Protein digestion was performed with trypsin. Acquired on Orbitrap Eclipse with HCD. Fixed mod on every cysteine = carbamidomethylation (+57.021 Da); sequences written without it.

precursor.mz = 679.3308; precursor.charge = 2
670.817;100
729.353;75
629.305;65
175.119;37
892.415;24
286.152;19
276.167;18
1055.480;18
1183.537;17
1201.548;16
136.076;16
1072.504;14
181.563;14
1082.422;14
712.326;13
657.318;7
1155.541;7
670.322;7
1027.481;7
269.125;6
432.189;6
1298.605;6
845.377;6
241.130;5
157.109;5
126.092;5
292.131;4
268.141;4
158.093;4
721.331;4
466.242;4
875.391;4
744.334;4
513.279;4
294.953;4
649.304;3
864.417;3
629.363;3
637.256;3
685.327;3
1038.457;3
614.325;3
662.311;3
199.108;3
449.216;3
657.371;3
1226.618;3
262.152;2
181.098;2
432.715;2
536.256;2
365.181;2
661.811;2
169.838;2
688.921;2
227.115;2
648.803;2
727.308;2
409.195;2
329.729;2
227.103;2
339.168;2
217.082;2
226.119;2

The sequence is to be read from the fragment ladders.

A precursor at m/z 679.3308 with charge 2+ means a neutral mass of 1356.647 Da.

y series, C-terminal residue first, counted from water plus a proton (19.018):
y1 175.119: +156.101 = R
y3 466.242: +291.123 = possibly Q + Y (order not shown)
y4 629.305: +163.063 = Y
y5 744.334: +115.029 = D
y6 845.377: +101.043 = T
y8 1072.504: +227.127 = possibly A + R, or L/I + N, or Q + V (order not shown)
y9 1201.548: +129.044 = E
MH+ minus the last y ion: 156.11 = R

b series, N-terminal end first, starting from the mass of a proton (1.007):
b2 286.152: +285.145 = possibly E + R, or V + W (order not shown)
b4 513.279: +227.127 = possibly A + R, or L/I + N, or Q + V (order not shown)
b5 614.325: +101.046 = T
b6 729.353: +115.028 = D
b7 892.415: +163.062 = Y
b8 1055.480: +163.065 = Y
b9 1183.537: +128.057 = Q
MH+ less water exceeds the last b ion by 156.11, corresponding to R

These singly charged ions give only part of the sequence: RE[227.127]TDYYQR.

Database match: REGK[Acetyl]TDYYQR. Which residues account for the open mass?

GK[Acetyl] weighs 227.127, for the gap of 227.127.
The peptide's calculated mass is 1356.642 Da.

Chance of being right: 0.99
Ion assignments: immonium K(ac)-NH3 = 126.092, immonium Y = 136.076, y1-H2O = 157.109, y1-NH3 = 158.093, y1 = 175.119, int TD = 217.082, b2-H2O = 268.141, b2-NH3 = 269.125, b2 = 286.152, int YQ = 292.131, b6^2 = 365.181, y3-NH3 = 449.216, y3 = 466.242, b4 = 513.279, b5 = 614.325, y4 = 629.305, p-H2O^2 = 670.322, p-NH3^2 = 670.817, b6-NH3 = 712.326, y5-NH3 = 727.308, b6 = 729.353, y5 = 744.334, y6 = 845.377, a7 = 864.417, b7-NH3 = 875.391, b7 = 892.415, a8 = 1027.481, b8-NH3 = 1038.457, b8 = 1055.480, y8 = 1072.504, a9 = 1155.541, b9 = 1183.537, y9 = 1201.548